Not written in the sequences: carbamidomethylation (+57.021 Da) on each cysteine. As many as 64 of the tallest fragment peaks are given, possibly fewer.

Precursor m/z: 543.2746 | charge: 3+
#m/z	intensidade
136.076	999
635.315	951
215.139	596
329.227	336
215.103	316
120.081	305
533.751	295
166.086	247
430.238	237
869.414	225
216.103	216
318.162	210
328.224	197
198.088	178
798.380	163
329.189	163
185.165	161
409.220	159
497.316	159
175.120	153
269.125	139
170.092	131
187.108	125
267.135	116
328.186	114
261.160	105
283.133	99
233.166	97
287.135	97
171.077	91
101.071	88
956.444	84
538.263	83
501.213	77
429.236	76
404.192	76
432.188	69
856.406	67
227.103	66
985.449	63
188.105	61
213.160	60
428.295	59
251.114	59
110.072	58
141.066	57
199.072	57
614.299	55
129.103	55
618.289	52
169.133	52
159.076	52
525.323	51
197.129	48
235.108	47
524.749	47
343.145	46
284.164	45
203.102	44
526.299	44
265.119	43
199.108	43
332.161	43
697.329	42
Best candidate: VLESTLEGHSDWVR
ID confidence: medium, 70%
Ion assignments:
- y1, 175.120
- y7, 856.406
- y8, 985.449
- b2, 213.160
- b4, 429.236
- a2, 185.165
- imm H, 110.072

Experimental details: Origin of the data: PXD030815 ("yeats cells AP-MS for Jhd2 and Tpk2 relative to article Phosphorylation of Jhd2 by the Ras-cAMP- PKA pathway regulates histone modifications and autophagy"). Origin (species): Saccharomyces cerevisiae. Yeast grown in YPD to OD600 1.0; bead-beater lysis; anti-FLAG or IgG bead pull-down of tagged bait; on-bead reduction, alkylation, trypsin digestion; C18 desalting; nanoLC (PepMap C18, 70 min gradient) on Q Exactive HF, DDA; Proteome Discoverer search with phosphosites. Sample conditions: material: affinity-purified protein complexes from cell lysate; medium: YPD rich medium; time: grown to OD600 1.0; extract: anti-FLAG or IgG bead affinity purification, on-bead trypsin digest. enzyme=trypsin. The instrument in this experiment was Q Exactive HF; ions were fragmented by HCD.